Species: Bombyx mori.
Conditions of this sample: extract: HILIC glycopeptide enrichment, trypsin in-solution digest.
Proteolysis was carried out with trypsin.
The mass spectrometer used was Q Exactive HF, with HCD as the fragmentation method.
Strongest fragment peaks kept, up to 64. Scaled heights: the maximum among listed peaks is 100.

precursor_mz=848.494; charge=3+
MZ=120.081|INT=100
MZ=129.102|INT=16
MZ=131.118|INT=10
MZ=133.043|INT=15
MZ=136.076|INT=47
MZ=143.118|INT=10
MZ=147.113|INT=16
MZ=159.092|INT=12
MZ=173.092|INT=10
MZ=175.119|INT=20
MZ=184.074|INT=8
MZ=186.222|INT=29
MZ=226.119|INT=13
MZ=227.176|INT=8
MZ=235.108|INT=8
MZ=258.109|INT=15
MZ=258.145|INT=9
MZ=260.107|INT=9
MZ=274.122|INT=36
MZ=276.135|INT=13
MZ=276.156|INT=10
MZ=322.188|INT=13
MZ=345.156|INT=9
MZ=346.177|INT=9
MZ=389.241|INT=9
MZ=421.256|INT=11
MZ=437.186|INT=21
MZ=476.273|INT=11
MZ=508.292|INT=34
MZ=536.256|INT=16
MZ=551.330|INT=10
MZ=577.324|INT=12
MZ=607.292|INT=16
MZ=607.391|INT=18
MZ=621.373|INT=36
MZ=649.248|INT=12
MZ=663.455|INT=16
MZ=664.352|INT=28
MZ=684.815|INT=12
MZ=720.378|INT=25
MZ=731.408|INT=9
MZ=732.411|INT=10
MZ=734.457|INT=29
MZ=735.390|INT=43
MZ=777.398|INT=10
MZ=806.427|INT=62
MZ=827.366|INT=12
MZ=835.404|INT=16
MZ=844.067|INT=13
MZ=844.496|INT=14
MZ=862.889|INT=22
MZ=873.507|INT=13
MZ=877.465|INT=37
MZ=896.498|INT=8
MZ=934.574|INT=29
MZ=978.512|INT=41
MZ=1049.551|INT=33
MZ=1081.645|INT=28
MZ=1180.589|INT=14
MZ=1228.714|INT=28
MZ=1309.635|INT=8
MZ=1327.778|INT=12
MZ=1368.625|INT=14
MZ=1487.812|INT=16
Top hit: FQSVVGLILVC[Carbamidomethyl]VFFSLLLSVFR - very strong
Modifications: carbamidomethylation on C11
Chemical formula: C124H195N27O28S
Explained intensity: 33%
Cleavages seen: 14 of 21
Source protein: Tumor suppressor candidate 3 (A0A8R2M0A9)
Fragment assignments:
ion	m/z
F immonium	120.081
y5	621.373
y4	508.292
y8	934.574
y6	734.457
y10	1228.714
y9	1081.645
y1	175.119
y12	1487.812
C(cam) immonium	133.043
b8	844.496
y2	322.188
b2	276.135
y11	1327.778
y3	421.256
b3-18	345.156
b7	731.408